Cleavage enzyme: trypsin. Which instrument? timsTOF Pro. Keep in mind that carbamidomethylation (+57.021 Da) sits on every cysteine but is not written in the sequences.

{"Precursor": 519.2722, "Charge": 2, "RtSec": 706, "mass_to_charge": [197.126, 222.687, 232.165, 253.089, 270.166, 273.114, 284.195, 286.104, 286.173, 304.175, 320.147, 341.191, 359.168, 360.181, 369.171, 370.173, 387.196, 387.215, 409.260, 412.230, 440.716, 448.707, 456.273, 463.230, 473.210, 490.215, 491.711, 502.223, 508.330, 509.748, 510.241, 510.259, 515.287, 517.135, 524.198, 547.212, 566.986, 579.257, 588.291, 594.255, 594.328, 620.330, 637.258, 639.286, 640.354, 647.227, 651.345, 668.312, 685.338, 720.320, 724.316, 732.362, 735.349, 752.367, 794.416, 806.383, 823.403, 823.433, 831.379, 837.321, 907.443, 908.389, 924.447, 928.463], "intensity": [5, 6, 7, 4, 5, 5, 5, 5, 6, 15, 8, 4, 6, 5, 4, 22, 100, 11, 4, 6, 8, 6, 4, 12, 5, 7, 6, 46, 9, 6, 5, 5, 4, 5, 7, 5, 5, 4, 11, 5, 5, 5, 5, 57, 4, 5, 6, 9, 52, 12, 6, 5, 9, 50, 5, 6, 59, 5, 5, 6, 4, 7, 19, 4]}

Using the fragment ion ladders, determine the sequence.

The precursor ion at m/z 519.2722 carries charge 2+, so its neutral mass is 1036.530 Da.

y series, reading in from the C-terminus, initial value water plus a proton (19.018):
y 387.196: +368.178 = residues not identified by this step
y 502.223: +115.027 = D
y 639.286: +137.063 = H
y 752.367: +113.081 = L/I
y 823.403: +71.036 = A
y 924.447: +101.044 = T
Remainder from the last y ion to MH+: 113.09 = L/I

With a proton (1.007) as the starting point, the b ladder from the N-terminus reads:
b 286.173: +285.166 = perhaps V + W (order unknown)
b 651.345: +365.172 = residues not identified by this step
Step from the final b ion to the whole peptide (MH+ - H2O): 368.18 = residues not identified by this step

Combined: LTALHD<368.178>. These steps give only the mass of each gap. L is written for L/I.

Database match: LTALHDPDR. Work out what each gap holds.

PDR accounts for the 368.178 gap (calc. 368.181).
Total: 1036.530 Da calculated, 1036.530 Da from the precursor.

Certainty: 99%
Fragment annotation:
- y3 +PDR, 387.196
- y4 +D, 502.223
- y5 +H, 639.286
- y5 2+, 320.147
- y6 +L, 752.367
- y7 +A, 823.403
- y8 +T, 924.447
- b3 +LTA, 286.173
- b6 +LHD, 651.345
- y2-NH3, 273.114
- y3-NH3, 370.173
- y6-NH3, 735.349
- y7-NH3, 806.383
- y8-NH3, 907.443
- b2-H2O, 197.126
- precursor-H2O 2+, 510.259
- int(LHDP), 463.230